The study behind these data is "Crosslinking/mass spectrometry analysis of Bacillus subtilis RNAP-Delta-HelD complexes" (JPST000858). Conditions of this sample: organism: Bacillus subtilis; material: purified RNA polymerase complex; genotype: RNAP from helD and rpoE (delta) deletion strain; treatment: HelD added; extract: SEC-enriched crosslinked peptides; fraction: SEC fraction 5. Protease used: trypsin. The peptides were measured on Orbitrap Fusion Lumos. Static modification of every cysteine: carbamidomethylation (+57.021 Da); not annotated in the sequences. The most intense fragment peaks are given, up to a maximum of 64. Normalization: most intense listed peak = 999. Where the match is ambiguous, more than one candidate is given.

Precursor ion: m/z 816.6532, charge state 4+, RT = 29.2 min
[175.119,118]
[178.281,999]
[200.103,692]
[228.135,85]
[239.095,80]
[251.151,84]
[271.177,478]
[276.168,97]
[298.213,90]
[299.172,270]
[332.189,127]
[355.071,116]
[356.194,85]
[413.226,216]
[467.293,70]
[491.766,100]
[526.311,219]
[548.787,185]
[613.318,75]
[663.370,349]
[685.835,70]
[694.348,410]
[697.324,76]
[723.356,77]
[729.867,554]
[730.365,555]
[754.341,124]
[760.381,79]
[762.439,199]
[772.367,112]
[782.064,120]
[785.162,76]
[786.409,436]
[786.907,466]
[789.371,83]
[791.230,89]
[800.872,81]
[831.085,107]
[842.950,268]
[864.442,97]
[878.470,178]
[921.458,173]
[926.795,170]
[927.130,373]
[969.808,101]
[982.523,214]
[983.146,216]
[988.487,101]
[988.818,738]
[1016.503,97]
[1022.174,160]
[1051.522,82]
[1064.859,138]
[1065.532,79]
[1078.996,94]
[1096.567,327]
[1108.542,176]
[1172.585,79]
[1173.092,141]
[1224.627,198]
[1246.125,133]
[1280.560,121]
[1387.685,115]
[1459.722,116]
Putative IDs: {"DAIGEGMVFKDTDEALLAYQNGYVHLHTR": "99%"}
Chemical formula: C144H219N39O46S; Precursor error: +3.7 ppm; Share of listed intensity explained: 60%; Cleavages seen: 20 of 28; Neutral mass: 3262.584 Da
Annotation: 175.119 y1, 251.151 internal HL, 276.168 y2, 298.213 internal ALL, 332.189 y5²⁺, 413.226 y3, 491.766 y8²⁺, 526.311 y4, 548.787 y9²⁺, 663.370 y5, 685.835 y11-NH3²⁺, 694.348 y11²⁺, 729.867 y12²⁺, 730.365 y12²⁺+i, 762.439 y6, 782.064 y20³⁺, 786.409 y13²⁺, 786.907 y13²⁺+i, 831.085 y21³⁺, 842.950 y14²⁺, 878.470 y15²⁺, 926.795 y24³⁺, 927.130 y24³⁺+i, 969.808 y25³⁺, 982.523 y8, 988.818 y26³⁺, 1096.567 y9, 1108.542 y19²⁺, 1172.585 y20²⁺, 1173.092 y20²⁺+i, 1224.627 y10, 1246.125 y21²⁺, 1387.685 y11